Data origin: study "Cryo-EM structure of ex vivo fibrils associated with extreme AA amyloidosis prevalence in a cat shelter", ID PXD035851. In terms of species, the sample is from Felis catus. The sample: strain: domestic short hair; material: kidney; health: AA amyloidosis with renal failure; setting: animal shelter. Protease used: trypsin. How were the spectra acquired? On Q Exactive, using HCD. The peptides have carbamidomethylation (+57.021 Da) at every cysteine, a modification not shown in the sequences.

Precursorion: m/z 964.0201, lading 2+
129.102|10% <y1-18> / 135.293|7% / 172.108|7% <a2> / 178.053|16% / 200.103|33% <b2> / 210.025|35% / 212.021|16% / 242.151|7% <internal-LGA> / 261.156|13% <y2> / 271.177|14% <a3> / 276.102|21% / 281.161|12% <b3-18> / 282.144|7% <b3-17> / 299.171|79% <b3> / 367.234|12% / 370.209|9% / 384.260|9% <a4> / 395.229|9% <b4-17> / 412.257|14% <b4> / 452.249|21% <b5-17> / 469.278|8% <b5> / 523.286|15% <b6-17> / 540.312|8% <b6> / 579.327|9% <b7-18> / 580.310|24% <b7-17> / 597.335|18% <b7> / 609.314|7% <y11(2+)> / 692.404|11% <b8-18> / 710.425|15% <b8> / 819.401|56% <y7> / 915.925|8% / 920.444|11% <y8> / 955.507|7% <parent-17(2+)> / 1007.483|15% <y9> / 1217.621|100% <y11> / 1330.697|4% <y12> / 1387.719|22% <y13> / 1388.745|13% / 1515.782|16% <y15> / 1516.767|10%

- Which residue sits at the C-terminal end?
  Lysine, symbol K.

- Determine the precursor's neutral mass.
  In daltons, 1926.026, from (m/z − 1.00728) × 2.

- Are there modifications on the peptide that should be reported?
  None.

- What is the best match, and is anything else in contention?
  QAVLGAGLPLSTPCTTVNK
Estimated probability: 99%

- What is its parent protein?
  Acetyl-CoA acetyltransferase, mitochondrial (ACAT1, A0ABI7XE45), residues 106 to 124.

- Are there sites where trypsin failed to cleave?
  None.